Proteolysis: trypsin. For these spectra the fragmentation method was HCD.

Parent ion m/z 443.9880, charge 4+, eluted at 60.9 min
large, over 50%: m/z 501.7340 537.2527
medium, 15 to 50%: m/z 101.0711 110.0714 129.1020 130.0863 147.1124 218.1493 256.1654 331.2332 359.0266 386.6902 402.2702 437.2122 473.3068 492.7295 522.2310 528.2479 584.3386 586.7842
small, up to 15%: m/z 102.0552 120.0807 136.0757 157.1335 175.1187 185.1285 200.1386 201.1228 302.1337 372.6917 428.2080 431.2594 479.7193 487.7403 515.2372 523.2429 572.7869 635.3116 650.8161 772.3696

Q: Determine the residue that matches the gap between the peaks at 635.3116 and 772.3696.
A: The distance between the peaks is 137.0580, which fits the residue mass of histidine (H), 137.0589.

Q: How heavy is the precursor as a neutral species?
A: 1771.923 Da, from (m/z − 1.00728) × 4.

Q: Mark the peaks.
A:
* 147.11 = y1 +K
* 218.15 = y2 +A
* 331.23 = y3 +L
* 402.27 = y4 +A
* 473.31 = y5 +A
* 522.23 = b4
* 635.31 = b5 +I
* 772.37 = b6 +H
* 386.69 = b6 2+
* 437.21 = b7 2+ +T
* 501.73 = b8 2+ +E
* 537.25 = b9 2+ +A
* 586.78 = b10 2+ +V
* 650.82 = b11 2+ +Q
* 129.10 = y1-H2O
* 130.09 = y1-NH3
* 200.14 = y2-H2O
* 201.12 = y2-NH3
* 584.34 = y6-NH3
* 428.21 = b7-H2O 2+
* 492.73 = b8-H2O 2+
* 528.25 = b9-H2O 2+
* 157.13 = internal-AL-CO
* 185.13 = internal-AL
* 256.17 = internal-AAL
* 302.13 = internal-TEA
* 101.07 = Q immonium
* 102.06 = E immonium
* 110.07 = H immonium
* 136.08 = Y immonium
* 523.24 = b4 iso1

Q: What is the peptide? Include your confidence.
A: YRSDIHTEAVQAALAK, probability 99%

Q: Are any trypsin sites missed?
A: Yes; the enzyme missed 1, after R2.